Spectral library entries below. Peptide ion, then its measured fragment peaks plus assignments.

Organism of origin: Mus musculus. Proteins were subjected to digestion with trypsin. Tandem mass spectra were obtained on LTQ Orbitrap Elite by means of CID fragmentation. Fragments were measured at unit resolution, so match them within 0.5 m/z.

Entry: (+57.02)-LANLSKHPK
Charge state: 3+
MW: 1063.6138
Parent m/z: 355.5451
# mass/charge	Height %	Ion
129.16	3	y1-H2O
143.09	18	a1
143.98	1
214.14	3	a2
226.33	3
242.41	4	b2
244.16	7	y2
266.98	13
268.14	3
315.97	5
321.95	53
334.74	10
335.80	1
340.63	100
342.76	1
343.61	2
346.49	1
349.65	2
381.40	2
389.09	1
397.49	1
402.19	3
403.09	3
403.83	2
411.31	5	b7^2
412.30	12	y7^2
413.05	2
418.19	2
438.89	10	y8-H2O^2
447.96	79	y8^2
453.84	3
454.54	1
466.62	1
468.94	11
562.49	2
Estimated probability: 0.90